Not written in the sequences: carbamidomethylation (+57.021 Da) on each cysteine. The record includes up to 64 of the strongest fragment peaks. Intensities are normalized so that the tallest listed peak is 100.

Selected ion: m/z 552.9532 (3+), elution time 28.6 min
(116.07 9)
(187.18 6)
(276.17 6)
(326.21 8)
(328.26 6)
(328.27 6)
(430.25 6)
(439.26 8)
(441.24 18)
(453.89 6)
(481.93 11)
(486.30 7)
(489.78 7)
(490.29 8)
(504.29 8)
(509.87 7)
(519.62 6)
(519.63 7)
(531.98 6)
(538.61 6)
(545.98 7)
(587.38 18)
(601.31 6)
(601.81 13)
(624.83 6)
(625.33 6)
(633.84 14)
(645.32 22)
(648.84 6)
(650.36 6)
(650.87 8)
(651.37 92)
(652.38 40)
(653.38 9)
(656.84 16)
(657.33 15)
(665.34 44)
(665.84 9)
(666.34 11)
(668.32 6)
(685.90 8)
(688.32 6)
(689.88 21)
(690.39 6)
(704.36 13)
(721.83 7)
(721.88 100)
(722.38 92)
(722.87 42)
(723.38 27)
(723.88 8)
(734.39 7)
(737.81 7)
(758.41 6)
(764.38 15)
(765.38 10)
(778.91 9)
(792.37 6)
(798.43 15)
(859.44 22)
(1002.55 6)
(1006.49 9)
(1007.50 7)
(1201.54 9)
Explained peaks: 441.24 [y3 +M(ox)KF]; 651.37 [y5 +PI]; 326.21 [y5++]; 798.43 [y6 +F]; 1201.54 [y9 +KCD]; 601.31 [y9++]; 665.34 [y10++ +Q]; 721.88 [y11++ +I]; 481.93 [y11+++]; 328.26 [b3 +TLI]; 859.44 [b7]; 430.25 [b7++]; 1006.49 [b8 +F]; 276.17 [y2-H2O]; 439.26 [b4-NH3]; 187.18 [a2]; 652.38 [y5 iso1]
Interpretation: TLIQKCDFPIM(ox)KF
Confidence in the match: 99%
PTMs: oxidation on M11; Formula: C76H121N17O20S2; Error: -2.3 ppm; Share of listed intensity explained: 42%; Bond coverage: 6 of 12; Taxon: Homo sapiens; Neutral mass: 1655.838 Da

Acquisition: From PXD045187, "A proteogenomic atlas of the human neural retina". The analysed material came from Homo sapiens. Recorded for this sample: material: neural retina; clinical group: healthy (no visual impairment). Cleaved with chymotrypsin. Run on timsTOF Pro 2. Fragment masses are of low resolution, good to about 0.5 m/z.